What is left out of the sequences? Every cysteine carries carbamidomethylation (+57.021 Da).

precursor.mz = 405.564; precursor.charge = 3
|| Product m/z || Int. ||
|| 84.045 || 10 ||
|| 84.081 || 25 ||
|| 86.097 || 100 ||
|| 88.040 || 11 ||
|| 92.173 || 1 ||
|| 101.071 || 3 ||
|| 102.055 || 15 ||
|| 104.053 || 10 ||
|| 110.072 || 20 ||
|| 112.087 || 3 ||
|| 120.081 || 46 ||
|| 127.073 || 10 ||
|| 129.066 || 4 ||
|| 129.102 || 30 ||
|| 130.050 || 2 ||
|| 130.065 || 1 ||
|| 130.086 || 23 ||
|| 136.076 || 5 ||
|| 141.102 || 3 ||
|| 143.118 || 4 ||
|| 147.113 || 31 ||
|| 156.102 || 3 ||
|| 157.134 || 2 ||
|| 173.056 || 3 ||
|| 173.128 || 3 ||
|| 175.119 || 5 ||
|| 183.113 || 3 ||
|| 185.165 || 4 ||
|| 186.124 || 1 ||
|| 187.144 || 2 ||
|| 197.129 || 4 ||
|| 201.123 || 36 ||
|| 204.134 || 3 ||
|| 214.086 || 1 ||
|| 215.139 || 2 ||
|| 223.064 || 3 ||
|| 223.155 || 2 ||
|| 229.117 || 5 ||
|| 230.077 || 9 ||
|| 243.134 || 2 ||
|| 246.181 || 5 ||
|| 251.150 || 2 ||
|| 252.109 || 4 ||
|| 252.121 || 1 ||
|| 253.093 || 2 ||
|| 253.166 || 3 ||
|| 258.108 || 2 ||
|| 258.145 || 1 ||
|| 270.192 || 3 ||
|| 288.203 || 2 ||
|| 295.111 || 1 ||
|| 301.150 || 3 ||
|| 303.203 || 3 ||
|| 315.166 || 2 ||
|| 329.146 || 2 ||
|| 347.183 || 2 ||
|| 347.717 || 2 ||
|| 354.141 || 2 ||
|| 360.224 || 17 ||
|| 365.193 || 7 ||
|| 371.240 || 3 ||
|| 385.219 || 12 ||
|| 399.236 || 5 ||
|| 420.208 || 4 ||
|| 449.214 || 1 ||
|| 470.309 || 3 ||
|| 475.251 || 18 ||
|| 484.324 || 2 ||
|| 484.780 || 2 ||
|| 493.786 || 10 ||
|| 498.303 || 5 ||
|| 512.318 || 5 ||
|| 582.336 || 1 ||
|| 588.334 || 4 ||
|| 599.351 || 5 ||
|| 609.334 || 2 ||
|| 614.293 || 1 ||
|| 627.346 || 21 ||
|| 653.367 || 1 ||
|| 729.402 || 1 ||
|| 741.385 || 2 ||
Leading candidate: DIRLEIDGGVK [99%]
Mods: none
Molecular formula: C52H91N15O18
Calculated monoisotopic mass: 1213.6667 Da
Intensity explained: 68%
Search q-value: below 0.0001
Measured neutral mass: 1213.670 Da
Order not fixed by the main ion series: D1-I2
Assignments: immonium E-H2O = 84.045, immonium K-NH3 = 84.081, immonium L/I = 86.097, a1 = 88.040, immonium E = 102.055, immonium R-NH3 = 112.087, y1-H2O = 129.102, y1-NH3 = 130.086, y1 = 147.113, int(DG) = 173.056, a2 = 201.123, int(LE-CO) = 215.139, b2 = 229.117, int(DGG) = 230.077, int(LE) = 243.134, y2 = 246.181, int(IR) = 270.192, y3 = 303.203, int(DGGV) = 329.146, y4 = 360.224, b3 = 385.219, int(RLE) = 399.236, a4 = 470.309, y5 = 475.251, y9-H2O²⁺ = 484.780, y9²⁺ = 493.786, b4 = 498.303, int(IRLE) = 512.318, y6 = 588.334, a5 = 599.351, b5-H2O = 609.334, b5 = 627.346

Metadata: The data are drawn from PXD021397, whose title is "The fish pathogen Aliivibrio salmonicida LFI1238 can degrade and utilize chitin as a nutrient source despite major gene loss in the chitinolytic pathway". organism=Aliivibrio salmonicida LFI1238. Conditions of this sample: strain: LFI1238; medium: minimal medium with 1% beta-chitin as sole carbon source; time: mid-exponential phase. Digested with trypsin. Setup: Q Exactive, HCD.